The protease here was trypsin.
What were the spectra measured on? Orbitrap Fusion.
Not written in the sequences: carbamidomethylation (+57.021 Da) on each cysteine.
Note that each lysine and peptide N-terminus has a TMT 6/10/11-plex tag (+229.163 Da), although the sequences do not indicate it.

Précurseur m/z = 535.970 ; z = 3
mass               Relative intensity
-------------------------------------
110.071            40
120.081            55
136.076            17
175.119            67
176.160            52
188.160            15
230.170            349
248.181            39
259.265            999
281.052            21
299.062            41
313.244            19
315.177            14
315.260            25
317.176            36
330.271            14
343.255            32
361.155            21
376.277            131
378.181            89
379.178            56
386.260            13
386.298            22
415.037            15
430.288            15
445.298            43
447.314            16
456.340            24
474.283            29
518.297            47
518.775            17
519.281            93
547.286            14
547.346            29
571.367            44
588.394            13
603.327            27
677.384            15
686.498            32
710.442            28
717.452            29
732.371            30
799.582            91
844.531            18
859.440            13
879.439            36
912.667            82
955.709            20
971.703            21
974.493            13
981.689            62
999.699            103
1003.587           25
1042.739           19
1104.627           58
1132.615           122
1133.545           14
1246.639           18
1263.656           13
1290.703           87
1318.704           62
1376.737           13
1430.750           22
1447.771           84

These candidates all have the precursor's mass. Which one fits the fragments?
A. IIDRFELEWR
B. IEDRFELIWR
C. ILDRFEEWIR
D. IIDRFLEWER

Selected: C, ILDRFEEWIR.

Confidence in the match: firm
Fragment annotation: whole tag at 230.170, b7 at 1132.615, a8 at 1290.703, y1 at 175.119, b8 at 1318.704, a7 at 1104.627, imm(F) at 120.081, b3 at 571.367, y6 at 879.439, b1 at 343.255, y5 at 732.371, y3 at 474.283, b4-NH3 at 710.442, y4 at 603.327, a1 at 315.260, b6 at 1003.587, b2 at 456.340, y8-NH3 at 1133.545, y9 at 1263.656